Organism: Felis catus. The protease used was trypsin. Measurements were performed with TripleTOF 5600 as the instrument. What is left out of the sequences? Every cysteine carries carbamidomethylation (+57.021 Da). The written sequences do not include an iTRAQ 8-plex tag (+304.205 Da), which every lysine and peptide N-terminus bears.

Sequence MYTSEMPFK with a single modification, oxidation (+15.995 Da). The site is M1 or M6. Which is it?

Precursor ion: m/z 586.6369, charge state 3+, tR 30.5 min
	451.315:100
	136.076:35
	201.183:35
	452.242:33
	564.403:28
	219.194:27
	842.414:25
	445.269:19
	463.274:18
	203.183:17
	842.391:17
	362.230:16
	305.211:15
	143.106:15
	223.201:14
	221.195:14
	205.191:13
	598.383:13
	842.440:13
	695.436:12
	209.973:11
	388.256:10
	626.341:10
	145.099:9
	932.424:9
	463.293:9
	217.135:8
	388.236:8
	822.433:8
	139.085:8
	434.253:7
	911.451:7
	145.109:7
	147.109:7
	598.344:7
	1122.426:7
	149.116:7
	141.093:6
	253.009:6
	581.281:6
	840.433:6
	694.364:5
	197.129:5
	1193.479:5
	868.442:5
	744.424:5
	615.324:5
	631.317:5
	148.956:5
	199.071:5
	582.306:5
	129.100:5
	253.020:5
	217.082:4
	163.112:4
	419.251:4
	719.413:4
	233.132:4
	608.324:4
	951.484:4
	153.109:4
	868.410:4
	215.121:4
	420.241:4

ion(s): b(1) at 452.242 and b(5) at 932.424 | fits: M1 | does not fit: M6. The answer is M1, corresponding to M[Oxidation]YTSEMPFK.

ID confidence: 0.99
Labelled peaks:
| m/z | ion |
|---|---|
| 451.315 | y(1) |
| 598.383 | y(2) |
| 695.436 | y(3) |
| 452.242 | b(1) |
| 932.424 | b(5) |
| 136.076 | imm(Y) |
| 305.211 | intact tag |